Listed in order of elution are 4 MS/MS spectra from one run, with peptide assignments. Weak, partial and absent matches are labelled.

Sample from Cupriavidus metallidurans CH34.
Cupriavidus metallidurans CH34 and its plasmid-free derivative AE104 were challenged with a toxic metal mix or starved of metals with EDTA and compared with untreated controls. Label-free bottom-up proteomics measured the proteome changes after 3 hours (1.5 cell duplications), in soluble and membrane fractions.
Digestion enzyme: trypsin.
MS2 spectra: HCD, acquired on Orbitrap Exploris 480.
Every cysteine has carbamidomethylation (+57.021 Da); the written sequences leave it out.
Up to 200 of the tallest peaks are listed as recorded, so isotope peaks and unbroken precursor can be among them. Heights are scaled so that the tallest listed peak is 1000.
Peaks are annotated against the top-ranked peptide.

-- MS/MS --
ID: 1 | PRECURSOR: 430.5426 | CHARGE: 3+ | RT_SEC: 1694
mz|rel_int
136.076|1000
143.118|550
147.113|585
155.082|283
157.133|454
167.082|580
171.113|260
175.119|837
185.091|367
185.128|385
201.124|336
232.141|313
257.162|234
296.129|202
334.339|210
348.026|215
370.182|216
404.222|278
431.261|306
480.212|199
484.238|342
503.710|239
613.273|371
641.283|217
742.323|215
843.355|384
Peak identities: 136.076 (immonium Y) | 143.118 (internal AV-CO) | 157.133 (a2) | 171.113 (internal AV) | 175.119 (y1) | 185.128 (b2) | 232.141 (y2) | 503.710 (y8²⁺) | 613.273 (y5) | 742.323 (y6) | 843.355 (y7)
Candidate: IAVYTEHEDGR
Confidence in the match: confident, 98%
Intensity explained: 52%

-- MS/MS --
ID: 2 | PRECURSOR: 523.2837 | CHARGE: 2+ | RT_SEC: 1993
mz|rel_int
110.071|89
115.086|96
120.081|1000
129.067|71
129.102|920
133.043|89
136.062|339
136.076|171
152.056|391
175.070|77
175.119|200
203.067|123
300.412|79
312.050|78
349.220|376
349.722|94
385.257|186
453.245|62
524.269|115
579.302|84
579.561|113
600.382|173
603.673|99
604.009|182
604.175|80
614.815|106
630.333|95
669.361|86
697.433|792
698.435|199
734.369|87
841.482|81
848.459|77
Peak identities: nothing assigned
Candidate: no reliable match

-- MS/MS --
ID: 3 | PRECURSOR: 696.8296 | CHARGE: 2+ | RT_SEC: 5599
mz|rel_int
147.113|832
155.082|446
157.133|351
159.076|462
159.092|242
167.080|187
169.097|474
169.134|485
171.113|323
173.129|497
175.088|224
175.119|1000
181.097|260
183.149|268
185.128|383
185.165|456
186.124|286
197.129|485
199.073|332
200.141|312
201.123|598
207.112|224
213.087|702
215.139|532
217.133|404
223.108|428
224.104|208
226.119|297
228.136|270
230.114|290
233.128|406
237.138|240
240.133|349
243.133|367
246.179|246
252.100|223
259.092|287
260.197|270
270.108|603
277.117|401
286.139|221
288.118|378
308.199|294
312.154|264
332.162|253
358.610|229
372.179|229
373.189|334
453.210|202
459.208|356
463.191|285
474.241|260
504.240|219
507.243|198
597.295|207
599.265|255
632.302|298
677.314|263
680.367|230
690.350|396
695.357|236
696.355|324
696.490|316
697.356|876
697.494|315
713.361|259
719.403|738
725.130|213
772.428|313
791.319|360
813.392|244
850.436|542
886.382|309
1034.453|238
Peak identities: nothing assigned
Candidate: unknown

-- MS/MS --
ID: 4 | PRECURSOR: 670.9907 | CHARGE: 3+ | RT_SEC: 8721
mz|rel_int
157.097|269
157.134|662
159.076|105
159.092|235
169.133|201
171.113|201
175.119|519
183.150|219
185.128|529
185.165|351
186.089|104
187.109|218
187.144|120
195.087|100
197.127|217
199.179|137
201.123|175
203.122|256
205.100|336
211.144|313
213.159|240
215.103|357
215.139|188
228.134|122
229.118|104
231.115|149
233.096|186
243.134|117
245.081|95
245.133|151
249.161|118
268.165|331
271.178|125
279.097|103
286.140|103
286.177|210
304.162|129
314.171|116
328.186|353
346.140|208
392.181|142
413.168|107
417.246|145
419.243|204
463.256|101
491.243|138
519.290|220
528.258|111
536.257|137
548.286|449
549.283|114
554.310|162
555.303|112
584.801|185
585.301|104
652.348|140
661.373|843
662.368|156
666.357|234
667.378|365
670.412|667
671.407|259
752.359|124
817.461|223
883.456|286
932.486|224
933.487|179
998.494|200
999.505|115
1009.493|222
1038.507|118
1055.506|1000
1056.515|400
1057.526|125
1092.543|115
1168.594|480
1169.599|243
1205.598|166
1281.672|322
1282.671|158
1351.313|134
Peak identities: 175.119 (y1) | 185.165 (a2) | 213.159 (b2) | 271.178 (y2-NH3) | 328.186 (b3) | 392.181 (internal LDY) | 419.243 (y3) | 548.286 (y4) | 661.373 (y5) | 817.461 (y7) | 932.486 (y8) | 933.487 (y8+i)
Candidate: VLDYIEDACDGVIEMLR
Confidence in the match: confident, 99%
Intensity explained: 21%